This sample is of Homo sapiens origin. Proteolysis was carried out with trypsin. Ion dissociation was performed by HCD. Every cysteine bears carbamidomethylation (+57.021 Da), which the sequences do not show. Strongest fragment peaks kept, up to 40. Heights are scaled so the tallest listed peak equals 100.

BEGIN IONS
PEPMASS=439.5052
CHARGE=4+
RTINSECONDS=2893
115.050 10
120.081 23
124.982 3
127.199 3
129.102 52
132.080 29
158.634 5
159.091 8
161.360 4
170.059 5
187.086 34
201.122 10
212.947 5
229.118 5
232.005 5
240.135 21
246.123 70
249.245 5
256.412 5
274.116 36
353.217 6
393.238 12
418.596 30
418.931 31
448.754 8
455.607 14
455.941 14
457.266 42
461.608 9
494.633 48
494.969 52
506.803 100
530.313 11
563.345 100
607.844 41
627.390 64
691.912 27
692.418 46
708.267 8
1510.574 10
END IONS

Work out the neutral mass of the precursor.
1753.992 Da. Working: subtract the proton mass 1.00728 from the m/z, then multiply by 4.

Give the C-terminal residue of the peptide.
Arginine [R].

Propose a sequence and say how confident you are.
SWVEKIVQGVQLRGR [98%]

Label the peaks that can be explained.
159.09 (Imm-W); 201.12 (int(VE-CO)); 229.12 (int(VE)); 246.12 (a2); 274.12 (b2); 393.24 (y7²⁺); 418.60 (y11³⁺); 418.93 (y11³⁺ M+1); 448.75 (y8-NH3²⁺); 457.27 (y8²⁺); 461.61 (y12³⁺); 494.63 (y13³⁺); 494.97 (y13³⁺ M+1); 506.80 (y9²⁺); 563.35 (y10²⁺); 627.39 (y11²⁺); 691.91 (y12²⁺)

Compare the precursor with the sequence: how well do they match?
Calculated m/z: 439.5061; error: -2.0 ppm.

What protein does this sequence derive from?
Brain-specific serine protease 4 (PRSS22, Q9GZN4), residues 283 to 297.